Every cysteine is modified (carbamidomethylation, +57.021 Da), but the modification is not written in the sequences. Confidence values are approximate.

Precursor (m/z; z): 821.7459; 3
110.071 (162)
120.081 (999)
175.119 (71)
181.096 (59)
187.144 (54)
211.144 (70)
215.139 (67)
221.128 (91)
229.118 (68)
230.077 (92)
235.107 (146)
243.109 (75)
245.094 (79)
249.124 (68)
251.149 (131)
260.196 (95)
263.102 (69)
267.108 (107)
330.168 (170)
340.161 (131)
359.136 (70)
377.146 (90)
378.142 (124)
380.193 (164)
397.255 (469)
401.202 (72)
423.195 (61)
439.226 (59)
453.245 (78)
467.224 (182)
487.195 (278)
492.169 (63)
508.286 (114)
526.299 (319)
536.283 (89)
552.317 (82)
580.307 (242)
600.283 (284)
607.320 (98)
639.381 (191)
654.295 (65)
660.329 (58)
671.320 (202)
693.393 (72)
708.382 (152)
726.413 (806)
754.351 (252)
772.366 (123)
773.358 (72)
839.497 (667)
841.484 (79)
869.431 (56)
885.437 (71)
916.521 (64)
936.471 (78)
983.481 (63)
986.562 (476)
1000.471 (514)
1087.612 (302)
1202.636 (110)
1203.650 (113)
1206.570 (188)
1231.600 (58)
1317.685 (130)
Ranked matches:
  M[Oxidation]PNQIATLDFNDTFLSIEHLK (0.99)
Elemental formula: C110H171N27O35S
Calculated mass: 2462.2152 Da
Precursor error: +0.3 ppm
Intensity explained: 84%
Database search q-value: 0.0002
Observed mass: 2462.216 Da
Order not fixed by the main ion series: M1-P2, F10-N11, L20-K21
Assignments: 260.196 [y2 +LK] | 397.255 [y3 +H] | 526.299 [y4 +E] | 639.381 [y5 +I] | 726.413 [y6 +S] | 839.497 [y7 +L] | 986.562 [y8 +F] | 1087.612 [y9 +T] | 1202.636 [y10 +D] | 245.094 [b2 +M[Oxidation]P] | 359.136 [b3 +N] | 487.195 [b4 +Q] | 600.283 [b5 +I] | 671.320 [b6 +A] | 772.366 [b7 +T] | 885.437 [b8 +L] | 1000.471 [b9 +D] | 508.286 [y4-H2O] | 181.096 [b2-CH4SO] | 423.195 [b4-CH4SO] | 536.283 [b5-CH4SO] | 607.320 [b6-CH4SO] | 654.295 [b6-NH3] | 754.351 [b7-H2O] | 936.471 [b9-CH4SO] | 187.144 [int. TL-CO] | 215.139 [int. TL] | 221.128 [int. TF-CO] | 229.118 [int. LD] | 230.077 [int. ND] | 235.107 [int. DF-CO] | 243.109 [int. NQ] | 249.124 [int. TF] | 251.149 [int. HL] | 263.102 [int. DF] | 267.108 [int. EH] | 330.168 [int. TLD] | 340.161 [int. PNQ] | 377.146 [int. DFN] | 380.193 [int. IEH] | 401.202 [int. ATLD] | 453.245 [int. PNQI] | 467.224 [int. SIEH] | 492.169 [int. DFND] | 110.071 [imm H] | 120.081 [imm F]

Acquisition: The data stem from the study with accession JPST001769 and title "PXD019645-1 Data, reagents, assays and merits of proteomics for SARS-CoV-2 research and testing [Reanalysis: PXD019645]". Enzyme used for proteolysis: trypsin. The mass spectrometer used for acquisition was Orbitrap Fusion Lumos.